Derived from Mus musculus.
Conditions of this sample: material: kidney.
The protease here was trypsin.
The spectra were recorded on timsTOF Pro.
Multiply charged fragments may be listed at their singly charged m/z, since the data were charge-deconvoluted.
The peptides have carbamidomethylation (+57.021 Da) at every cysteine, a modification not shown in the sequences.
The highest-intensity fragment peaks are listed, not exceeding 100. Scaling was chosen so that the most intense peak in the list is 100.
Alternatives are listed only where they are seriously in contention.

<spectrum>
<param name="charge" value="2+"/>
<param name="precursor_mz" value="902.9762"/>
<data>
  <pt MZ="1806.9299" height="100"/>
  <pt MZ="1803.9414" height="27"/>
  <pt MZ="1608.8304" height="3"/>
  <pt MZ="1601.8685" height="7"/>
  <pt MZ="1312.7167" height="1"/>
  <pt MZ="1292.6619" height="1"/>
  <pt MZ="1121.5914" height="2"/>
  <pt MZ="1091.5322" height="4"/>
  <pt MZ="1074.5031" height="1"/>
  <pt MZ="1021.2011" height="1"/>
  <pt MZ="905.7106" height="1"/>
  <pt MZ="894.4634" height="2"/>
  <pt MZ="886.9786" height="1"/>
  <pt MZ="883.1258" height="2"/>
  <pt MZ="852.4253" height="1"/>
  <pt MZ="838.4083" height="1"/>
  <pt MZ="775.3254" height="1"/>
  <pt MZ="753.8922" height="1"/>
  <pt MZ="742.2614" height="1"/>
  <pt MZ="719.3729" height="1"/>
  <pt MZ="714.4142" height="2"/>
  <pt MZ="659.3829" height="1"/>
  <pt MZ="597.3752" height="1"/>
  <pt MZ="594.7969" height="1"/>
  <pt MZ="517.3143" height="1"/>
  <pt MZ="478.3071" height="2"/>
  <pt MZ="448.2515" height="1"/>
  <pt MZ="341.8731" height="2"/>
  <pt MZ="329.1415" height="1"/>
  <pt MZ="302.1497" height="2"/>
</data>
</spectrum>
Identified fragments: 302.15 is b3, 714.41 is b7, 894.46 is p-NH3++, 1074.50 is y10-NH3, 1091.53 is y10
Top candidate: GFPVITVNTNTGEISQK, about even
Neutral mass: 1803.938 Da